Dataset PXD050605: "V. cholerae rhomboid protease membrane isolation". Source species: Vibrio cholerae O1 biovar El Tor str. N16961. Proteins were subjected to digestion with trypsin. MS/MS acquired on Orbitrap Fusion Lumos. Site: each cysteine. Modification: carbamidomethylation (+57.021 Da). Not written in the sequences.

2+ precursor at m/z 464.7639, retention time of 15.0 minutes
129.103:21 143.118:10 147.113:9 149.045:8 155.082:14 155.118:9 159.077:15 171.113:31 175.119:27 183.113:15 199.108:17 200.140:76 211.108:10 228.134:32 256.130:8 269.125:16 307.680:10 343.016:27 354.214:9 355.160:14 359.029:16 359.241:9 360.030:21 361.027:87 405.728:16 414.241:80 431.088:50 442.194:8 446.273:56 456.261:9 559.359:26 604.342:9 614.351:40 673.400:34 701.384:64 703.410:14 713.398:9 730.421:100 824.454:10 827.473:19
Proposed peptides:
1) TPGNISAIR	99%
Modified residues: none
Monoisotopic mass: 927.5138 Da
Cleavages seen: 7 of 8
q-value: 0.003
Species: Vibrio cholerae
Residues whose order the peaks leave open: A7-I8
Annotation: {"internal PG": 155.082, "internal SA": 159.077, "a2": 171.113, "y1": 175.119, "b2": 199.108, "a3": 228.134, "b3": 256.130, "internal PGN": 269.125, "y3": 359.241, "y8-NH3^2": 405.728, "y8^2": 414.241, "y4": 446.273, "y5": 559.359, "y6": 673.400, "y7-NH3": 713.398, "y7": 730.421, "y8": 827.473}